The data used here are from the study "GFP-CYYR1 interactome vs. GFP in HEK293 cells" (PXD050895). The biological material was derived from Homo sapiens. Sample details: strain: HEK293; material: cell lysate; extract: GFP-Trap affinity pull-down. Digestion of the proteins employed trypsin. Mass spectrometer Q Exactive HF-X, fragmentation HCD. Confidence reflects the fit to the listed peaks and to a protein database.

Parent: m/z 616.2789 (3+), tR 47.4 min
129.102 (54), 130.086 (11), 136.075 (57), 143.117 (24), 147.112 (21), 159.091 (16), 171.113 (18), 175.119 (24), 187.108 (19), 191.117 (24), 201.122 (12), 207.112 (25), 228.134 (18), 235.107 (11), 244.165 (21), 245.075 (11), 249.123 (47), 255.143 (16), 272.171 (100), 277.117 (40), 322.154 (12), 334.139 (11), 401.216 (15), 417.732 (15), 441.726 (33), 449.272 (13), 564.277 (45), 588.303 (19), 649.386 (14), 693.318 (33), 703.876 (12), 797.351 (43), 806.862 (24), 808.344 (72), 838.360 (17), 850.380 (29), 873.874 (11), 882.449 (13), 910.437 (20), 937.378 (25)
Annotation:
- 175.12: y1
- 272.17: y2
- 401.22: y3
- 564.28: y4
- 693.32: y5
- 808.34: y6
- 937.38: y7
- 806.86: y12^2
- 850.38: y13^2
- 235.11: b2
- 797.35: b6
- 910.44: b7
- 255.14: y2-17
- 207.11: a2
- 882.45: a7
- 228.13: internal NL
- 245.08: internal ED
- 136.08: Y immonium
Suggested sequence: FSYRENLEDEYEPR
ID confidence: 99%
Modified residues: none
Chemical formula: C81H115N21O29
Cleavages seen: 10 of 13
Neutral mass: 1845.815 Da
Residues the ladder does not order: Y3-N6